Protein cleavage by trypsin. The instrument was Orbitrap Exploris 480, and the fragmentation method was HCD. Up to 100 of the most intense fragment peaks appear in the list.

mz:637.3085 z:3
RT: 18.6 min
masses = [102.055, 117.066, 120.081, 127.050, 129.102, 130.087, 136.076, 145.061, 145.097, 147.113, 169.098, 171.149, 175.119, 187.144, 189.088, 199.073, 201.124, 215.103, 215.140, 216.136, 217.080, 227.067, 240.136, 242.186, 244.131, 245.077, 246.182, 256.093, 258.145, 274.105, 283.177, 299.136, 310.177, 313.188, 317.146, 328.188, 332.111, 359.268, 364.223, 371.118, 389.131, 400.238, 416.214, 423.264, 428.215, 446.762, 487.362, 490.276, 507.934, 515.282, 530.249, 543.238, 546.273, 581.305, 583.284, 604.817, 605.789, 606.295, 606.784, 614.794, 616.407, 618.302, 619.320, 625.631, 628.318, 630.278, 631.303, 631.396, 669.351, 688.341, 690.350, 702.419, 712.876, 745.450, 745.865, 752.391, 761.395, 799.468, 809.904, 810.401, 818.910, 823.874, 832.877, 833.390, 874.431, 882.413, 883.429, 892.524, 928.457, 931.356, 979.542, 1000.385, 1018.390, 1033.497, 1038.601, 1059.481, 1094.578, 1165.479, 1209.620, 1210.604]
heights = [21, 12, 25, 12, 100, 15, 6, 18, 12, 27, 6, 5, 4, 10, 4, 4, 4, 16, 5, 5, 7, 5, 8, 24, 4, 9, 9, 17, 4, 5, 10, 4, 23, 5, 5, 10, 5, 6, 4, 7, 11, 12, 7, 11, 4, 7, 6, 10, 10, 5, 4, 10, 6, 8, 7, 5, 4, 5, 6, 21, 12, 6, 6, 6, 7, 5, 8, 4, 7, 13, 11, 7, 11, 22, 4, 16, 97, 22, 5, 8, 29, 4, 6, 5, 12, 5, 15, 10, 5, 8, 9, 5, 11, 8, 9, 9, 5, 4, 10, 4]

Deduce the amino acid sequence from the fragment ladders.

The 3+ precursor at m/z 637.3085 corresponds to a neutral mass of 1908.904 Da.

y series, read from the C-terminus, starting from water plus a proton (19.018):
y1 147.113: +128.095 = K
y2 246.182: +99.069 = V
y3 359.268: +113.086 = L/I
y4 487.362: +128.094 = K
y5 616.407: +129.045 = E
y6 745.450: +129.043 = E
y7 892.524: +147.074 = F
y8 979.542: +87.018 = S
y9 1094.578: +115.036 = D
y10 1209.620: +115.042 = D
Delta mass, final y ion to intact peptide (MH+): 700.29 = a gap that this step does not resolve

b ladder from the N-terminus, baseline proton = 1.007:
b2 145.061: +144.054 = possibly G + S
b3 274.105: +129.044 = E
b4 389.131: +115.026 = D
b ion 931.356: +542.225 = a gap that this step does not resolve
b ion 1018.390: +87.034 = S

Joining the ladders at b 389.131 and y 1209.620: 312.17 = a gap that this step does not resolve

Combined: {144.054}ED{312.17}DDSFEEKLVK. These steps give only the mass of each gap. L is written for L/I.

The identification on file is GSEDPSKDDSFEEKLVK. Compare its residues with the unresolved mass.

The gap of 144.054 is GS, calculated 144.053.
The gap of 312.17 is PSK, calculated 312.180.
The whole peptide comes to 1908.895 Da, against 1908.904 measured.

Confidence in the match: firm
Fragment annotation: 147.113 [y1] | 246.182 [y2] | 359.268 [y3] | 487.362 [y4] | 616.407 [y5] | 745.450 [y6] | 892.524 [y7] | 446.762 [y7^2] | 979.542 [y8] | 490.276 [y8^2] | 1094.578 [y9] | 1209.620 [y10] | 669.351 [y11^2] | 712.876 [y12^2] | 761.395 [y13^2] | 818.910 [y14^2] | 546.273 [y14^3] | 883.429 [y15^2] | 618.302 [y16^3] | 145.061 [b2] | 274.105 [b3] | 389.131 [b4] | 931.356 [b9] | 1018.390 [b10] | 1165.479 [b11] | 832.877 [b15^2] | 882.413 [b16^2] | 129.102 [y1-18] | 130.087 [y1-17] | 364.223 [y6-18^2] | 752.391 [y13-18^2] | 809.904 [y14-18^2] | 810.401 [y14-17^2] | 874.431 [y15-18^2] | 127.050 [b2-18] | 256.093 [b3-18] | 371.118 [b4-18] | 1000.385 [b10-18] | 823.874 [b15-18^2] | 117.066 [a2] | 631.303 [prec-18^3] | 216.136 [int(SK)] | 227.067 [int(ED-18)] | 240.136 [int(EK-18)] | 242.186 [int(KL)] | 244.131 [int(KD)] | 245.077 [int(ED)] | 258.145 [int(EK)] | 313.188 [int(PSK)] | 332.111 [int(SED)] | 428.215 [int(DPSK)] | 630.278 [int(PSKDDS)] | 102.055 [imm(E)] | 120.081 [imm(F)]